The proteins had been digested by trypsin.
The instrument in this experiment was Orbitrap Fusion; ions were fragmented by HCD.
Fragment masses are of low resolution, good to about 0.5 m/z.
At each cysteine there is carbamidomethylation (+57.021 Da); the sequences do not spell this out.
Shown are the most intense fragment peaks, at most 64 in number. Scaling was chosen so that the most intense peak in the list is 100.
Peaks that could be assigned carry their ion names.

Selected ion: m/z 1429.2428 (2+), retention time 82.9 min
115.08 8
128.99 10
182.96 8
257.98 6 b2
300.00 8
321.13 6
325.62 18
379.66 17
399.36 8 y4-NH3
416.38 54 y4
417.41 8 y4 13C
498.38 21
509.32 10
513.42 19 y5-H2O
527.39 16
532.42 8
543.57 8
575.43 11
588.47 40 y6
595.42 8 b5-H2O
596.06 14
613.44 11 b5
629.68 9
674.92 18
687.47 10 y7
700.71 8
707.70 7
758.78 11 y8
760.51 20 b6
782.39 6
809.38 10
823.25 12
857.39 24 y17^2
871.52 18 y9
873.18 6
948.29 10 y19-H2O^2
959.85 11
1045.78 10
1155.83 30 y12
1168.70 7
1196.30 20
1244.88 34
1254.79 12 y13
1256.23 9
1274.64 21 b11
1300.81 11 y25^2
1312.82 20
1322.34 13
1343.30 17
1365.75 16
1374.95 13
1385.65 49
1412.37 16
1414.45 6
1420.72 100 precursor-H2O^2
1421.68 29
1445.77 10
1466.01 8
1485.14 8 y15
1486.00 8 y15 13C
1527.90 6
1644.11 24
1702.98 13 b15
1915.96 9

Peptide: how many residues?
27 residues long.

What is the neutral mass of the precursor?
By the relation M = (m/z − 1.00728) × 2, M is 2856.471 Da.

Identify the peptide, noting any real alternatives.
{"EQIKNFGQEAEVTEVGQVLAVGDGIAR": "99%"}

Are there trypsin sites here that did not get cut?
1, on the C-terminal side of K4.

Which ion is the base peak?
Ion precursor-H2O^2 is the peak at m/z 1420.72: the whole peptide after loss of water.

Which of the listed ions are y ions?
y4, y6, y7, y8, y9, y12, y13, y15, y17 and y25.

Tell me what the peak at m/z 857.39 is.
mz=857.39; ion=y17^2; description=the last 17 residues (EVTEVGQVLAVGDGIAR), charge 2+